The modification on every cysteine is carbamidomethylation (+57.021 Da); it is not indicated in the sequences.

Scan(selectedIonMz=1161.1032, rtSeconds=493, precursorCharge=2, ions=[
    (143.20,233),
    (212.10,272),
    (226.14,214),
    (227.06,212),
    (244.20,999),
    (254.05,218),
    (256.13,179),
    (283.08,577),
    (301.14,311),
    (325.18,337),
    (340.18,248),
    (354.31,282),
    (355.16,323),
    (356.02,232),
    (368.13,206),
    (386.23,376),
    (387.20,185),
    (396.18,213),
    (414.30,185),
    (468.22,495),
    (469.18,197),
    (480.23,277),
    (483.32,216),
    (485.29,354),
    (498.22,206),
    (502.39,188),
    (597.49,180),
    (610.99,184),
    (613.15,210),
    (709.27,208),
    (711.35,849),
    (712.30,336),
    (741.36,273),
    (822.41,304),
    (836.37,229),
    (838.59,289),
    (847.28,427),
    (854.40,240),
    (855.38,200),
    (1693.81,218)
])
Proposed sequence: AAASLSQPEEEQKLQPELQPK
Probability: 90%
Mods: none
Chemical formula: C100H165N27O36
Monoisotopic mass: 2320.1911 Da
Mass error: +0.3 ppm
Bonds covered: 9 of 20
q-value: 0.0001
Residues the ladder does not order: A3-S4, S6-Q7, P8-E9, E10-Q15, L18-Q19, P20-K21
Annotation: 143.20: b2, 226.14: y2-H2O, 244.20: y2, 283.08: b4-H2O, 301.14: b4, 354.31: y3-H2O, 355.16: y3-NH3, 386.23: a5, 396.18: b5-H2O, 414.30: b5, 483.32: b6-H2O, 485.29: y4, 709.27: b8-NH3, 711.35: y6, 712.30: y6 M+1, 822.41: y7-NH3, 847.28: y14^2, 854.40: b16^2, 855.38: b9

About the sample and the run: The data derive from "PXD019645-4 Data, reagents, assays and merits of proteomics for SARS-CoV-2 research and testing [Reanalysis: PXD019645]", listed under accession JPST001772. Proteolysis: trypsin. Spectra from Orbitrap Fusion Lumos. Fragments were measured at unit resolution, so match them within 0.5 m/z.